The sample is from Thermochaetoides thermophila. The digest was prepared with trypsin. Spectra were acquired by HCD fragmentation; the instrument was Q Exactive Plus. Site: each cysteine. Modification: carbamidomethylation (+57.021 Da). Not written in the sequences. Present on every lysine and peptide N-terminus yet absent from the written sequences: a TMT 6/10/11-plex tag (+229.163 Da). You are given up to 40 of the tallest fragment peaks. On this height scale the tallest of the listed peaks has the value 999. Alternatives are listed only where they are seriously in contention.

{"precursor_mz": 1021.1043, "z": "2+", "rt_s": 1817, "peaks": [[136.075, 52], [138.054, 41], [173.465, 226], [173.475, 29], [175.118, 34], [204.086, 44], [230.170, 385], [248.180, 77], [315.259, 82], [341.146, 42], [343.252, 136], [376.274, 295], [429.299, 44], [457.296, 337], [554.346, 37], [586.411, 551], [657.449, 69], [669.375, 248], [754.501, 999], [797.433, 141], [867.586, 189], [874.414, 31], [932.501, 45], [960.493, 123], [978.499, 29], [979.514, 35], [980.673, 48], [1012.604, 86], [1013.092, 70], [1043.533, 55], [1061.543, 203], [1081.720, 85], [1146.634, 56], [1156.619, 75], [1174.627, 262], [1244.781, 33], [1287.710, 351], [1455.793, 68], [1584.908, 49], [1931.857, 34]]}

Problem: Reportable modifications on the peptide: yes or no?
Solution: None.

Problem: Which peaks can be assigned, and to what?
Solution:
m/z 376.274: y(1)
m/z 586.411: y(3)
m/z 657.449: y(4)
m/z 754.501: y(5)
m/z 867.586: y(6)
m/z 980.673: y(7)
m/z 1081.720: y(8)
m/z 1244.781: y(9)
m/z 1584.908: y(12)
m/z 343.252: b(1)
m/z 457.296: b(2)
m/z 554.346: b(3)
m/z 669.375: b(4)
m/z 797.433: b(5)
m/z 960.493: b(6)
m/z 1061.543: b(7)
m/z 1174.627: b(8)
m/z 1287.710: b(9)
m/z 1455.793: b(11)
m/z 1043.533: b(7)-H2O
m/z 1156.619: b(8)-H2O
m/z 315.259: a(1)
m/z 429.299: a(2)
m/z 932.501: a(6)
m/z 1146.634: a(8)
m/z 1012.604: p-NH3++
m/z 341.146: PDQ internal
m/z 136.075: imm. Y
m/z 230.170: tag ion

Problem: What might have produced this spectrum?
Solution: LNPDQYTIIPAPLK
Match confidence: 0.99
Other contenders: -

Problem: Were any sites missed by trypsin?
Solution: There are none.

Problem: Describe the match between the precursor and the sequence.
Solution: Expected m/z 1021.1085; deviation -4.1 ppm.